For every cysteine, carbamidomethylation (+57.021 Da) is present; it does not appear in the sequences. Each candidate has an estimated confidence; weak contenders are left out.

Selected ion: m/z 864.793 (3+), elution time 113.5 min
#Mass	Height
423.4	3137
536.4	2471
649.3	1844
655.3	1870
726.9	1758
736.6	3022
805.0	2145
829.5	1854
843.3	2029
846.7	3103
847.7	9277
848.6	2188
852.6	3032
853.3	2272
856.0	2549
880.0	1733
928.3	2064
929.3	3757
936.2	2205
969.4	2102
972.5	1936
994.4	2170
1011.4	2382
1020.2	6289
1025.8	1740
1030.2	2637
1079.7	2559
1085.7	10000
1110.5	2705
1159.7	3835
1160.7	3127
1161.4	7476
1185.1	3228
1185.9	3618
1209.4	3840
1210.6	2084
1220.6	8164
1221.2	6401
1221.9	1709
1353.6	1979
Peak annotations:
- 423.4: y4
- 536.4: y5 +I
- 736.6: y7 +SL
- 847.7: y17(2+)
- 969.4: y20(2+) +GGE
- 655.3: b6
- 1011.4: b10
- 1110.5: b11 +V
- 1209.4: b12 +V
- 1353.6: b14 +SG
- 726.9: b15(2+) +V
- 929.3: b19(2+)
- 972.5: b20(2+) +S
- 1085.7: b22(2+) +LI
- 1185.1: b24(2+) +QA
- 1220.6: b25(2+) +A
- 994.4: b10-NH3
- 1020.2: b21-H2O(2+)
- 1025.8: y21(2+) or y10
First choice: AEVQNLGGELVVSGVDSAMSLIQAAK(+6)
Conf.: 0.90
Mods: a heavy SILAC label on K26
Chemical formula: C104[13C]6H188N30O39S
Monoisotopic mass: 2591.3572 Da
Share of listed intensity explained: 54%
From protein: Catenin alpha-1 (Ctnna1, P26231)
Order not shown by the fragments: A1-L6, G7-E9, S13-G14, D16-M19, Q23-A24

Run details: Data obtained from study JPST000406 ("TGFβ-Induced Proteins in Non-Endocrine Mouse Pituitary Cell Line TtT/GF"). The sample derives from Mus musculus. Sample conditions: strain: TtT/GF; material: cultured cells; silac mix: vehicle (light) and TGFβ (heavy); fraction: fraction 2. The peptides come from proteins digested with trypsin. Mass spectrometer used: LTQ Orbitrap. Low-resolution MS/MS; allow 0.5 m/z on fragment masses.